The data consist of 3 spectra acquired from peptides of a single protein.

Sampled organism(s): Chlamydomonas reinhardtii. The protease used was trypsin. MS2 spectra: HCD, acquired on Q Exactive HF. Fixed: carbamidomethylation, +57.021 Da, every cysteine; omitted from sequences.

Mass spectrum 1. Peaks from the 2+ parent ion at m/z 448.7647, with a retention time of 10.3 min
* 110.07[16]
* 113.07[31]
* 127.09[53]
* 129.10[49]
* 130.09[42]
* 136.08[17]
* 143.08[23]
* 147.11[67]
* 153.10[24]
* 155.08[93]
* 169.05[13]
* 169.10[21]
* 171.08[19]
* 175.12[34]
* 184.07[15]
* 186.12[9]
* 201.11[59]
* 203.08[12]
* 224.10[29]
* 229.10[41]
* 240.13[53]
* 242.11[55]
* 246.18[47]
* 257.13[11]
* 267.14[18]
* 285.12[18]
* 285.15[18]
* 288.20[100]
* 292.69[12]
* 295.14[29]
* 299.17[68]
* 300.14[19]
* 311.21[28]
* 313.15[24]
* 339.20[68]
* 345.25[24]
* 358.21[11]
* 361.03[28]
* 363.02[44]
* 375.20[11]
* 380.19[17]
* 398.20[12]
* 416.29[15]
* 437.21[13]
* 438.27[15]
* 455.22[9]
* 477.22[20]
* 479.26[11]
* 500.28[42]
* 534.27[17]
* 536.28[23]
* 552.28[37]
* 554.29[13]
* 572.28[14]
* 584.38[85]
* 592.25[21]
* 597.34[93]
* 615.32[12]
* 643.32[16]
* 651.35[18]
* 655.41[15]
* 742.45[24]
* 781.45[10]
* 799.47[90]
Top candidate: PGSAPAAVVK [0.99]
Ion assignments: 127.09 (a2+), 129.10 (y1-H2O+), 130.09 (y1-NH3+), 147.11 (y1+), 155.08 (b2+), 224.10 (b3-H2O+), 240.13 (int. APA), 242.11 (b3+), 246.18 (y2+), 292.69 (y6++), 295.14 (b4-H2O+), 313.15 (b4+), 339.20 (int. PAAV), 345.25 (y3+), 416.29 (y4+), 438.27 (int. PAAVV), 534.27 (b7-H2O+), 552.28 (b7+), 584.38 (y6+), 651.35 (b8+), 655.41 (y7+), 742.45 (y8+), 799.47 (y9+)

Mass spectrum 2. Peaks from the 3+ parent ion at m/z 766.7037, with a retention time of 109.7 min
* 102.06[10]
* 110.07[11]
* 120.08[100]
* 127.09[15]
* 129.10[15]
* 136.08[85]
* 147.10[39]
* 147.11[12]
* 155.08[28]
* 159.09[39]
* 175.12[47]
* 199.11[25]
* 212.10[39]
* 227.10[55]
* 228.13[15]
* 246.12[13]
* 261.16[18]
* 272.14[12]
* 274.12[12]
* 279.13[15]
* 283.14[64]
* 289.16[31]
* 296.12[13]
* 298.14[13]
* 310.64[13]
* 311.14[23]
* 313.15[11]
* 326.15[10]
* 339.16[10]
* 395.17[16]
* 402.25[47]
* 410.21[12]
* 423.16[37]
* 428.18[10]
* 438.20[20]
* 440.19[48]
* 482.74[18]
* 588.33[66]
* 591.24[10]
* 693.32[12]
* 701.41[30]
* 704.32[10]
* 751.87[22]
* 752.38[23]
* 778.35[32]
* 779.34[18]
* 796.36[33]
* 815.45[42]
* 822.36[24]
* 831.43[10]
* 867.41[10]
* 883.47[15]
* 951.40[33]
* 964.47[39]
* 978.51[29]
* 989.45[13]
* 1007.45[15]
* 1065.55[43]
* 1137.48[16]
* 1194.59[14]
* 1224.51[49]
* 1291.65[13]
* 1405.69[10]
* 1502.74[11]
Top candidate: PGGGGNPTGTPGGPESYNLWLNR [0.99]
Ion assignments: 102.06 (immonium E), 127.09 (a2+), 136.08 (immonium Y), 155.08 (b2+), 159.09 (immonium W), 175.12 (y1+), 199.11 (int. PT), 212.10 (b3+), 227.10 (int. PE), 228.13 (int. NL), 272.14 (y2-NH3+), 289.16 (y2+), 313.15 (int. NPT), 326.15 (b5+), 402.25 (y3+), 423.16 (b6-NH3+), 438.20 (int. PGGPE), 440.19 (b6+), 588.33 (y4+), 591.24 (int. PESYN), 701.41 (y5+), 704.32 (int. PESYNL), 751.87 (y13++), 752.38 (y13++ isotope), 778.35 (b10-H2O+), 796.36 (b10+), 815.45 (y6+), 978.51 (y7+), 989.45 (b13-H2O+), 1007.45 (b13+), 1065.55 (y8+), 1194.59 (y9+), 1291.65 (y10+), 1405.69 (y12+), 1502.74 (y13+)

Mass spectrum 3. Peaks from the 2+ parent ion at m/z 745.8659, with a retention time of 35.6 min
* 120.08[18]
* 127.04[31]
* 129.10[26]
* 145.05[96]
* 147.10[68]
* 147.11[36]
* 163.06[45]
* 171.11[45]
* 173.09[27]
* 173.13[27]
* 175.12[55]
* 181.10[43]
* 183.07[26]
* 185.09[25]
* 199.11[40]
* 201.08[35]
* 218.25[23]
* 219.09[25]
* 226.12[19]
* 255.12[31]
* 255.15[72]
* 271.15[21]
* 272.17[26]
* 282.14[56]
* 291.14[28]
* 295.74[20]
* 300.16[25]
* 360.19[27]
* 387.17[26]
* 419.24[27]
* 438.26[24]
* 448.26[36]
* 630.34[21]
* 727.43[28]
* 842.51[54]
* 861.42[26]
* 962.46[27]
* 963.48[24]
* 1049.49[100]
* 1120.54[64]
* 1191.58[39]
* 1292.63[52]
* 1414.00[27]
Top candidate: PTTAASTSSGPNPFR [0.99]
Ion assignments: 120.08 (immonium F), 171.11 (a2+), 173.09 (int. TA), 175.12 (y1+), 181.10 (b2-H2O+), 199.11 (b2+), 282.14 (b3-H2O+), 300.16 (b3+), 419.24 (y3+), 630.34 (y5+), 861.42 (y8+), 962.46 (y9+), 1049.49 (y10+), 1120.54 (y11+), 1191.58 (y12+), 1292.63 (y13+)

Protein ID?
Flagellar associated protein (CHLRE_05g245701v5, A0A2K3DS96).

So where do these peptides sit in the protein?
PGSAPAAVVK (562-571), PGGGGNPTGTPGGPESYNLWLNR (600-622), PTTAASTSSGPNPFR (925-939).

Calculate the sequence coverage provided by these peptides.
Coverage: 48 of 1326 residues, 4%.